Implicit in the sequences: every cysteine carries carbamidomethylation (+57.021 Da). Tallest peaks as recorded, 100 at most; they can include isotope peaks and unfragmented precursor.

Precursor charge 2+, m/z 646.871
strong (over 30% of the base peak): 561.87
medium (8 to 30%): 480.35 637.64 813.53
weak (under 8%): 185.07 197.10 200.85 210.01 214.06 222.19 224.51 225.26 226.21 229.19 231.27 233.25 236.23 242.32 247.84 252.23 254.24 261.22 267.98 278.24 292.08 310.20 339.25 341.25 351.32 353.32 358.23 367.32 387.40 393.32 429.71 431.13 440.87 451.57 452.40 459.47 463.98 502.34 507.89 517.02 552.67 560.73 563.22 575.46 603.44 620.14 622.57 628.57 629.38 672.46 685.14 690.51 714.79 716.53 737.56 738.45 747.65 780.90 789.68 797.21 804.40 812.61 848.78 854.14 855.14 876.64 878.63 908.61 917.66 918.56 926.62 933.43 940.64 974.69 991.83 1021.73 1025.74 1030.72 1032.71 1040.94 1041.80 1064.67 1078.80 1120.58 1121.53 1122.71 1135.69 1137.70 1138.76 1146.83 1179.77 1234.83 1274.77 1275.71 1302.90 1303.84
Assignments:
y7	813.53
y8 +I	926.62
y10 +PV	1122.71
y10++	561.87
b4	367.32
b5 +I	480.35
b10	1041.80
a5	452.40
precursor-H2O++	637.64
Call: GLPVIPEAYTPK(+8.01) [high]
Elemental formula: C55[13C]6H97N11[15N]2O17
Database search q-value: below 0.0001
Order not shown by the fragments: G1-L2, P3-V4, P6-T10, P11-K12

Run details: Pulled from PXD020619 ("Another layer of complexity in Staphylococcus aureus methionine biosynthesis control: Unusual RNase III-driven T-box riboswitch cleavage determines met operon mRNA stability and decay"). Sample from Staphylococcus aureus subsp. aureus str. Newman. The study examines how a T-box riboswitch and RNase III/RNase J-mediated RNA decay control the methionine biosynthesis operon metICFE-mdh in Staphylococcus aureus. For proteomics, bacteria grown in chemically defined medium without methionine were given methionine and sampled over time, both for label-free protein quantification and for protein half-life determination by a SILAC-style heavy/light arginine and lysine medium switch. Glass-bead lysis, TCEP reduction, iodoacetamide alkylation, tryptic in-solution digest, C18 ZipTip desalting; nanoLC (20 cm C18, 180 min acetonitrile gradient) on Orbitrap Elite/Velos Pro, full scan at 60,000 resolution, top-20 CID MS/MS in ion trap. Sample conditions: strain: Newman; material: cells; medium: chemically defined medium without methionine; treatment: methionine addition after methionine deprivation; dose: 10 mM methionine. Proteolysis: trypsin. Fragment masses are of low resolution, good to about 0.5 m/z.